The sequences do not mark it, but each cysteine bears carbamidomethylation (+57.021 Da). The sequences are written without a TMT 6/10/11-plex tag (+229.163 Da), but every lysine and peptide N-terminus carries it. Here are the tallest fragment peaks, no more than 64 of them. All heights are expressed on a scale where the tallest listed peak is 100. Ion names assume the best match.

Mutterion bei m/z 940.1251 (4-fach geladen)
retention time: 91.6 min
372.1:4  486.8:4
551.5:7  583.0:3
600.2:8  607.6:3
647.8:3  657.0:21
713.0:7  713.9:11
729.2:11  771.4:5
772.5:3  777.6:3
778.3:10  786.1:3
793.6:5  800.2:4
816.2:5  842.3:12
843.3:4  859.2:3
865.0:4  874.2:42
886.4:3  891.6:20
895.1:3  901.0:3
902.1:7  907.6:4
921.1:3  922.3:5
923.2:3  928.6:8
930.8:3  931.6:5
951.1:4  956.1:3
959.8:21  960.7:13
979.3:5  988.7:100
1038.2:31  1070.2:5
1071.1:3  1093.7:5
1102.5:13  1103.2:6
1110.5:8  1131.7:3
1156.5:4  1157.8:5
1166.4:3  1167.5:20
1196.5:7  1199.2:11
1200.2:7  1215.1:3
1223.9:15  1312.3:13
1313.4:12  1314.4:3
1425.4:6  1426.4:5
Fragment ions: y13 2+ at 874.2; y14 2+ at 931.6; y15 2+ at 959.8; y16 2+ at 988.7; y17 2+ at 1038.2; y18 2+ at 1102.5; y20 2+ at 1223.9; b7 at 1070.2; b8 2+ at 600.2; b9 at 1312.3; b9 2+ at 657.0; b12 2+ at 842.3; b18-H2O 2+ at 1110.5; y19 3+ or b11 2+ at 778.3; b8 or b20-H3PO4 2+ at 1199.2; b7 isotope at 1071.1; b9 isotope at 1313.4
First choice: EDNS(+79.97)EGEEILEEVGGDPEEEDDHHM(+15.99)EFCR [firm, 98%]
Chemical formula: C146[13C]4H223N39[15N]O67PS2 | Calculated mass: 3756.4556 Da | Precursor error: +4.2 ppm | Backbone bonds with an ion: 9 of 28 | Source protein: Chromodomain-helicase-DNA-binding protein 4 (Chd4, Q6PDQ2) | Residues: 418-446 | Measured neutral mass: 3756.471 Da

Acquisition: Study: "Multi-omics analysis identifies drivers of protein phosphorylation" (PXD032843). Sample origin: Mus musculus. Urea lysis, reduction/alkylation, Lys-C/trypsin digestion, TMT16plex (heart, kidney) or TMT11plex (liver) labelling with pooled reference channel, Fe-NTA phosphopeptide enrichment; nanoLC on Orbitrap Eclipse/Lumos, SPS-MS3, FAIMS. Digestion: trypsin. Fragmentation used: CID. Fragments were measured at unit resolution, so match them within 0.5 m/z.